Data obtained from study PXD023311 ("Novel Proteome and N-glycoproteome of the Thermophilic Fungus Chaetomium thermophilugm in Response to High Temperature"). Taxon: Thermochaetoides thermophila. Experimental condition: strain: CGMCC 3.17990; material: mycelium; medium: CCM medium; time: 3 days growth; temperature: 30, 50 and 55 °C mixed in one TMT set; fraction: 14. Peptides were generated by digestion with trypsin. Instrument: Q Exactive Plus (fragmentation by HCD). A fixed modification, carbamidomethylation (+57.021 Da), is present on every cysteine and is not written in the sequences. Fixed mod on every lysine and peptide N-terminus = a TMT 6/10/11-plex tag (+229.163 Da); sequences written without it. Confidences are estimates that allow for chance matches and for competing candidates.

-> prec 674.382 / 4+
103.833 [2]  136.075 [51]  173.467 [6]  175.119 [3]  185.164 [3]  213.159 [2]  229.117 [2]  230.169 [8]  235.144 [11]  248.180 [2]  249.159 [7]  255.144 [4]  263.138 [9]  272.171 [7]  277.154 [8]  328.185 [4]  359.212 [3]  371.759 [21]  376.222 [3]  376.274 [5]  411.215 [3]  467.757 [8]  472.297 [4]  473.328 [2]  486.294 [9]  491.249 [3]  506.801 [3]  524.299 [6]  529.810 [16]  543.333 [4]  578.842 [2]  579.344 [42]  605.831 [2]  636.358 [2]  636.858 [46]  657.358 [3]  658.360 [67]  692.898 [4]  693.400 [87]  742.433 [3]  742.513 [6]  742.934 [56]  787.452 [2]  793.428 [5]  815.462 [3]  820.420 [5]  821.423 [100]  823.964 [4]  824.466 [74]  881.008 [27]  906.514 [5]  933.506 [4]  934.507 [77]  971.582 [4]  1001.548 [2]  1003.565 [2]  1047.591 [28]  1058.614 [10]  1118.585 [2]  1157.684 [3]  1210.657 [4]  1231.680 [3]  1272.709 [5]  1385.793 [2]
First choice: ELADYIIYVIDVSGGDKIPR - 99%
Formula: C118[13C]8H202N26[15N]2O36 | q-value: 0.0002 | Protein match: Urease accessory protein ureG-like protein (CTHT_0002190, G0RZ97) | Residues: 158-177 | Protein's organism: Chaetomium thermophilum | Order taken from the database: G14-D16, K17-I18
What each peak is:
821.423: b(5)
693.400: y(11)^2
934.507: b(6)
824.466: y(13)^2
658.360: b(4)
742.934: y(12)^2
136.075: immonium Y
636.858: y(10)^2
579.344: y(9)^2
1047.591: b(7)
881.008: y(14)^2
371.759: y(4)^2
529.810: y(8)^2
235.144: YV-CO internal
1058.614: y(8)
486.294: y(7)^2
263.138: YV internal
277.154: YI internal
230.169: cleaved tag
272.171: y(2)
249.159: YI-CO internal
742.513: y(4)
793.428: a(5)
1272.709: y(10)
906.514: a(6)
1210.657: b(8)
543.333: b(3)
971.582: y(7)
472.297: b(2)
328.185: VID internal
255.144: y(2)-NH3
376.222: IYV internal
491.249: YVID internal
359.212: b(1)
815.462: y(13)-H2O^2
175.119: y(1)
185.164: VI-CO internal
1157.684: y(9)
229.117: ID internal
1385.793: y(11)
213.159: VI internal